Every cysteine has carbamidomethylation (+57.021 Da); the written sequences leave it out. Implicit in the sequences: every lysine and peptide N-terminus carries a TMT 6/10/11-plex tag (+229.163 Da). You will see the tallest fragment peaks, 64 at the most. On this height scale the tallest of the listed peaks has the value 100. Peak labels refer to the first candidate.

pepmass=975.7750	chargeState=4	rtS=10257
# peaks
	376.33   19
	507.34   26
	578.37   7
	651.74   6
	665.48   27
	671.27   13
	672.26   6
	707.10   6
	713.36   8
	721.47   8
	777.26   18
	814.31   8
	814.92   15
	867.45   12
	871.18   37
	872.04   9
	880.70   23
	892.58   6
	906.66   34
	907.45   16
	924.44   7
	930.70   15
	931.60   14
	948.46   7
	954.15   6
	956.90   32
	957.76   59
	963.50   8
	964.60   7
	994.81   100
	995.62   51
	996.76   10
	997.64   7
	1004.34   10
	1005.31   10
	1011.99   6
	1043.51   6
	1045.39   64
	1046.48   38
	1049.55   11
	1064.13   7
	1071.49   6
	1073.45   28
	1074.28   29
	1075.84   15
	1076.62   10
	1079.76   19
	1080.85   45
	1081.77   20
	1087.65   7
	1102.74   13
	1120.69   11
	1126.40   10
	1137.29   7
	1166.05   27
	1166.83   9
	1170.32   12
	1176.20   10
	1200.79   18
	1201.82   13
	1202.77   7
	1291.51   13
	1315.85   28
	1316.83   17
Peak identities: y1 +K at 376.33, y2 +M at 507.34, y3 +A at 578.37, y4 +S at 665.48, y6 +NL at 892.58, y15^2+ at 880.70, y17^2+ +PM at 994.81, y18^2+ +T at 1045.39, y19^2+ +A at 1080.85, y20^2+ +L at 1137.29, y21^2+ +G at 1166.05, b6 at 867.45, b8 +GY at 1087.65, b9 +I at 1200.79, b10 +D at 1315.85, b11^2+ +P at 707.10, b15^2+ at 871.18, b17^2+ +AT at 956.90, b7-H2O or b16^2+ at 906.66, b9 iso1 at 1201.82, b10 iso1 at 1316.83
Sequence: LEAQPVGYIDPSAGLATPMPGMATPVITNLSAMK
How sure: almost certain, 99%
Molecular formula: C168[13C]8H289N39[15N]2O51S3 | Calculated monoisotopic mass: 3899.0652 Da | Mass error: +1.4 ppm | Backbone bonds with an ion: 16 of 33 | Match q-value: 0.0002 | From protein: Pre-mRNA-processing factor 6 (PAPYR_10088, A0ABQ8U8E7) | Taxon: Paratrimastix pyriformis | Order not shown by the fragments: L1-V6, G7-Y8, S12-A13, P18-M19, P20-T28, N29-L30

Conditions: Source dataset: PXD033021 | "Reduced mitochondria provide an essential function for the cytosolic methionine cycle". Taxonomy: Paratrimastix pyriformis. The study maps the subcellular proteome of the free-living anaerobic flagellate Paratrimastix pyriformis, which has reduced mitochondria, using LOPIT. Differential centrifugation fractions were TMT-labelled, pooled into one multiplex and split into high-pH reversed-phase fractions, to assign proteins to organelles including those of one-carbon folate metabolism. The proteins were cleaved with trypsin. Fragment spectra were generated by CID and measured on Orbitrap Fusion. MS2 resolution: low (0.5 m/z tolerance).